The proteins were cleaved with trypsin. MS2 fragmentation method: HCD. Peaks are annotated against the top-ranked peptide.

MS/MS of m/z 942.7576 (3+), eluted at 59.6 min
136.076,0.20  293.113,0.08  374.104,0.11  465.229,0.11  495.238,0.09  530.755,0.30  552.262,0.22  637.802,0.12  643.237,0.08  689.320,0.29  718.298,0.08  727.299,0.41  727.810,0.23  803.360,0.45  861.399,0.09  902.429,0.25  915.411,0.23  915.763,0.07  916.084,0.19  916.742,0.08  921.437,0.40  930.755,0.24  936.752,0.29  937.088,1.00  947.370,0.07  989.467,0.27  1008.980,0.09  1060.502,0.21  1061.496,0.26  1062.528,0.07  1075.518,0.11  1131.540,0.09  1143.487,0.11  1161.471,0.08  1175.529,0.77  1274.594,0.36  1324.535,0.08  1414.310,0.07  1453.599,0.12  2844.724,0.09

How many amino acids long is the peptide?
Length: 26 residues.

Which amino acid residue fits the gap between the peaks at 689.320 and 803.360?
Measured gap 114.040 versus residue mass 114.043: a match to asparagine (N).

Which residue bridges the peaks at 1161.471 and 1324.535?
The spacing of 163.064 matches tyrosine (Y), whose residue mass is 163.063.

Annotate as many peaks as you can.
* 465.23 = y5
* 552.26 = y6
* 689.32 = y7
* 803.36 = y8
* 902.43 = y9
* 989.47 = y10
* 495.24 = y10^2+
* 1060.50 = y11
* 530.76 = y11^2+
* 1175.53 = y12
* 1274.59 = y13
* 637.80 = y13^2+
* 1008.98 = y19^2+
* 861.40 = y24^3+
* 947.37 = b8
* 1161.47 = b10
* 1324.54 = b11
* 1453.60 = b12
* 727.30 = b12^2+
* 374.10 = b3-H2O
* 1143.49 = b10-H2O
* 718.30 = b12-H2O^2+
* 936.75 = precursor-H2O^3+
* 937.09 = precursor-NH3^3+
* 293.11 = internal YE
* 136.08 = Y immonium

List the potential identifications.
EDM[+15.9949]SSLMHTIYEVVDASVNHSSGSSK, probability 90% or EDMSSLM[+15.9949]HTIYEVVDASVNHSSGSSK, probability 5%